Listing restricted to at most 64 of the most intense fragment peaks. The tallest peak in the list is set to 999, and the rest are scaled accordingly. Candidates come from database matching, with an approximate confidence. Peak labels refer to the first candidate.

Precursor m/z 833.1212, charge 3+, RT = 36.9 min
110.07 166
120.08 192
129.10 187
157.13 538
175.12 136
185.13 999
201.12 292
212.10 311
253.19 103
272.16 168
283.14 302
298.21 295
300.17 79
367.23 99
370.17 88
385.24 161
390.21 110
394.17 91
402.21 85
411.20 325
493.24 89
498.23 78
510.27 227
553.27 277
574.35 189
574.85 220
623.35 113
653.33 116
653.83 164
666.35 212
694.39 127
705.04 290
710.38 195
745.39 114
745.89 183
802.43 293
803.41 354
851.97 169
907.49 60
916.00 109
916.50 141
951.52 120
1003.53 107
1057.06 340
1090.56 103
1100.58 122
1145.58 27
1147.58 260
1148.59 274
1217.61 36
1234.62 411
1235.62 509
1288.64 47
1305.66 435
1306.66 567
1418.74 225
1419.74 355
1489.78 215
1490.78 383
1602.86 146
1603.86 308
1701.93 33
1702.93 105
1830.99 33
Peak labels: 110.07 is imm. H | 157.13 is a2+ | 175.12 is y1+ | 185.13 is b2+ | 201.12 is int. LS | 212.10 is int. PN | 272.16 is int. ALS | 283.14 is int. PNA | 298.21 is b3+ | 367.23 is b4-H2O+ | 370.17 is int. SPNA | 385.24 is b4+ | 390.21 is y3+ | 402.21 is y6++ | 553.27 is y4+ | 653.33 is y12++ | 653.83 is y12++ isotope | 666.35 is y5+ | 745.39 is y14++ | 745.89 is y14++ isotope | 803.41 is y6+ | 907.49 is b19-H2O++ | 916.00 is y17++ | 916.50 is y7+ | 1003.53 is y8+ | 1057.06 is y20++ | 1090.56 is y9+ | 1100.58 is y21++ | 1147.58 is y10+ | 1148.59 is y10+ isotope | 1234.62 is y11+ | 1235.62 is y11+ isotope | 1288.64 is y12-NH3+ | 1305.66 is y12+ | 1306.66 is y12+ isotope | 1418.74 is y13+ | 1419.74 is y13+ isotope | 1489.78 is y14+ | 1490.78 is y14+ isotope | 1602.86 is y15+ | 1701.93 is y16+
Sequence: LALSPNAQ(deam)VLALASGSSIHLYNTR - favoured; else LALSPN(deam)AQVLALASGSSIHLYNTR - outside chance
The fragments leave the site open.

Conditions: organism=Homo sapiens. TurboID streptavidin pull-down gel bands; reduction, alkylation, in-gel trypsin digestion. The protein sample was treated with trypsin for digestion. The spectra were recorded with HCD fragmentation.